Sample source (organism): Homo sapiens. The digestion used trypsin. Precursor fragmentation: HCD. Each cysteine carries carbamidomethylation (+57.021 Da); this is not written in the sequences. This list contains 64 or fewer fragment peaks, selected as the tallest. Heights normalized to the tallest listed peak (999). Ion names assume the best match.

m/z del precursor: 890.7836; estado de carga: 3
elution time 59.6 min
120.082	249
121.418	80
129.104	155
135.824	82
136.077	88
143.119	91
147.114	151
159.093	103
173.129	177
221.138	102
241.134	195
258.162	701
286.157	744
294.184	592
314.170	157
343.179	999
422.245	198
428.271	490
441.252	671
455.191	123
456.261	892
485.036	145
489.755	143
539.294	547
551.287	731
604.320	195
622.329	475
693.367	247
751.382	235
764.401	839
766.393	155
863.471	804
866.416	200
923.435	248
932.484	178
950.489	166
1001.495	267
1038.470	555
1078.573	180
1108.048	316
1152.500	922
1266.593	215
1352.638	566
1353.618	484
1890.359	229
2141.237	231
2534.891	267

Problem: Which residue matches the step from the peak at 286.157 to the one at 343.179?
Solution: A residue mass of 57.021, that of glycine (G), matches the observed gap of 57.022.

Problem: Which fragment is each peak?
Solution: {"y1+": 147.114, "y2+": 294.184, "y3+": 441.252, "y4+": 604.320, "y5+": 751.382, "y6+": 866.416, "y7+": 923.435, "y8+": 1038.470, "y9+": 1152.500, "y11+": 1352.638, "y20++": 1108.048, "b2+": 286.157, "b3+": 343.179, "b4+": 456.261, "y1-H2O+": 129.104, "a2+": 258.162, "a4+": 428.271, "int LPPN": 422.245, "int PPNIE": 551.287, "imm F": 120.082, "imm Y": 136.077, "imm W": 159.093}

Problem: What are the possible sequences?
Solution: WVGLPPNIEAAAVSLNDGDFYFFK [high]